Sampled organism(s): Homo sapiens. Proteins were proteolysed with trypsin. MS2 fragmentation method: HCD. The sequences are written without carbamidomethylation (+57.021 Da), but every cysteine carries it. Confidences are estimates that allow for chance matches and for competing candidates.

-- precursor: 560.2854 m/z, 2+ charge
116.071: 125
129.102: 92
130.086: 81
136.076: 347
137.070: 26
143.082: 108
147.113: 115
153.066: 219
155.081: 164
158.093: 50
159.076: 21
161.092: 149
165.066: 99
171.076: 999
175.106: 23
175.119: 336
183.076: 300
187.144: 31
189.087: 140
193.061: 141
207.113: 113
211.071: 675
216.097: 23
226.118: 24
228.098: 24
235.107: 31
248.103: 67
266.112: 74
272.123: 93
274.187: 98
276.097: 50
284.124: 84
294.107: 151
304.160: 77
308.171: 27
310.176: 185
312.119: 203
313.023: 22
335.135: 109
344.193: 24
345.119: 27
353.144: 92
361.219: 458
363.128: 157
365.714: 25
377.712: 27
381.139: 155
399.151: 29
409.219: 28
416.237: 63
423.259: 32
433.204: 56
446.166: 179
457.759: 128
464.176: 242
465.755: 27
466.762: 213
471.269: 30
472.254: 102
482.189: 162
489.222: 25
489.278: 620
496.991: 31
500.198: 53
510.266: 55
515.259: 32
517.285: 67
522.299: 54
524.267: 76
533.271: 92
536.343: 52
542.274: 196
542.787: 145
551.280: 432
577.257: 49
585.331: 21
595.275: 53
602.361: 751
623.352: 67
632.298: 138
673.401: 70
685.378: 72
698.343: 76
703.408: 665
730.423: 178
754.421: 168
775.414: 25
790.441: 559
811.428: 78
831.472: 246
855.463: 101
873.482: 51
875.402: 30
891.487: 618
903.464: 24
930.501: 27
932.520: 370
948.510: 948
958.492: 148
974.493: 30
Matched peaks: y1+ 175.119, y2+ 274.187, y3+ 361.219, y4+ 489.278, y5+ 602.361, y6+ 703.408, y7+ 790.441, y8+ 891.487, y9+ 948.510, y1-NH3+ 158.093, y3-NH3+ 344.193, y4-H2O+ 471.269, y4-NH3+ 472.254, y5-NH3+ 585.331, y8-H2O+ 873.482, y9-H2O+ 930.501, y9-H2O++ 465.755, b2-H2O+ 211.071, b3-H2O+ 312.119, b4-H2O+ 399.151, b5-H2O+ 500.198, precursor-H2O++ 551.280, internal-GT 159.076, internal-TS-CO 161.092, internal-TS-H2O 171.076, internal-TS 189.087, internal-QS 216.097
Peptide matches:
#1 (+42.01)-EGTSTLQSVR: 99%
Elemental formula: C45H78N14O19 | Calculated mass: 1118.5568 Da | Matched intensity: 52% | Cleavages seen: 9 of 9 | Protein match: Sorting nexin-11 (SNX11, Q9Y5W9) | Residues: 239-248 | Precursor neutral mass: 1118.556 Da